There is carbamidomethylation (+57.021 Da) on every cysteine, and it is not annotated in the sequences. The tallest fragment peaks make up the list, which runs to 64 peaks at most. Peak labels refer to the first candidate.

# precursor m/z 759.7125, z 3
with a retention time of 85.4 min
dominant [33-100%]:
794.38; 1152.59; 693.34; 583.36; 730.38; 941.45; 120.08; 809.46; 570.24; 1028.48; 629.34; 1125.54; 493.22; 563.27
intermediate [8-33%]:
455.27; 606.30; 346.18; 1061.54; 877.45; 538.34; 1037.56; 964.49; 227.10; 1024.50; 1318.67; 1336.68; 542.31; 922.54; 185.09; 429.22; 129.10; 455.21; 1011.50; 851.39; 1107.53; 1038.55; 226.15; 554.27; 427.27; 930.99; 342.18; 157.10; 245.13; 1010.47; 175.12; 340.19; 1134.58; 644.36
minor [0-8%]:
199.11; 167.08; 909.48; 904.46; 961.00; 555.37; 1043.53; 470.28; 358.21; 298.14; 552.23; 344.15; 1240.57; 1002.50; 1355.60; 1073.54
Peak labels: 175.12: y1 +R, 346.18: y3 +GN, 493.22: y4 +M[Oxidation], 606.30: y5 +L, 693.34: y6 +S, 794.38: y7 +T, 941.45: y8 +F, 1028.48: y9 +S, 1125.54: y10 +P, 563.27: y10++, 1240.57: y11 +D, 1355.60: y12 +D, 226.15: b2 +KP, 470.28: b4 +PF, 583.36: b5 +I, 809.46: b7 +PE, 922.54: b8 +I, 1037.56: b9 +D, 1152.59: b10 +D, 1336.68: b12 +PS, 429.22: y4-CH4SO, 542.31: y5-CH4SO, 629.34: y6-CH4SO, 730.38: y7-CH4SO, 877.45: y8-CH4SO, 964.49: y9-CH4SO, 1010.47: y9-H2O, 1061.54: y10-CH4SO, 1107.53: y10-H2O, 554.27: y10-H2O++, 1134.58: b10-H2O, 1318.67: b12-H2O, 555.37: a5, 157.10: internal-PS-CO, 167.08: internal-PS-H2O, 185.09: internal-PS, 199.11: internal-PE-CO, 227.10: internal-PE, 245.13: internal-PF, 340.19: internal-IPE, 342.18: internal-PPF, 344.15: internal-IDD, 358.21: internal-PFI, 455.21: internal-PEID, 455.27: internal-PPFI, 570.24: internal-PEIDD, 120.08: immonium F
Proposed peptides:
1. KPPFIPEIDDPSFTSLM[Oxidation]GNR, high, 99%
Modifications: oxidation on M17
Chemical formula: C102H157N25O32S
Precursor error: +0.4 ppm
Bonds covered: 15 of 19
Organism: Pisum sativum
Stretches of unproven order: K1-P2, P3-F4, P6-E7, G18-N19

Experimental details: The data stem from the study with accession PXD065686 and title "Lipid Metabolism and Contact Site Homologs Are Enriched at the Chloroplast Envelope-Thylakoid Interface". Organism: Lathyrus oleraceus. Cleaved with trypsin. Recorded on Orbitrap Eclipse.